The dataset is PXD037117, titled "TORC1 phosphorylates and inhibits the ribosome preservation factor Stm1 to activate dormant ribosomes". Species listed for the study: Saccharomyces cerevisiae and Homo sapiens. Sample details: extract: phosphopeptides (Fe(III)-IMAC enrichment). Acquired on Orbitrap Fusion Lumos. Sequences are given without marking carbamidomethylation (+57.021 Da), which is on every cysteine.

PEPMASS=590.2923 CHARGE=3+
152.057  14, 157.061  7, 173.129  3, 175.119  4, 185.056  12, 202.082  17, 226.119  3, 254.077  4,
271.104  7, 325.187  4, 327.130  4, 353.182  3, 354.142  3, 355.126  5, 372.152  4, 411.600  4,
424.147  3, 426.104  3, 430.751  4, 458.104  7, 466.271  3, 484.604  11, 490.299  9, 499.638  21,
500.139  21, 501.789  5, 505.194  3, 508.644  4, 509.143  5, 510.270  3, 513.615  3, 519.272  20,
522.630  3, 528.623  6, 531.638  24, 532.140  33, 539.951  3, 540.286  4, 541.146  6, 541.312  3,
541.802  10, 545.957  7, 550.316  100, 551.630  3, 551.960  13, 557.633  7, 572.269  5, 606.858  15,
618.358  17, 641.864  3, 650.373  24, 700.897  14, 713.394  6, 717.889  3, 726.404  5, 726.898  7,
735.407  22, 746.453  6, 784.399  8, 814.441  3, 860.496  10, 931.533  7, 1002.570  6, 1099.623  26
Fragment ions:
175.119	y1
490.299	y4
618.358	y5
746.453	y6
860.496	y7
430.751	y7++
931.533	y8
466.271	y8++
1002.570	y9
501.789	y9++
1099.623	y10
550.316	y10++
606.858	y11++
650.373	y12++
700.897	y13++
784.399	y14++
202.082	b2
541.312	y10-H2O++
541.802	y10-NH3++
641.864	y12-NH3++
735.407	y14-H3PO4++
185.056	b2-NH3
271.104	b3-H3PO4
372.152	b4-H3PO4
572.269	b6-H3PO4
557.633	p-H3PO4+++
Interpretation: SNS[Phospho]TSLPAANKQTTIR
Reliability: 0.95
Modified residues: phosphorylation on S3; Mass error: +1.9 ppm; Intensity explained: 55%; Neutral mass: 1767.855 Da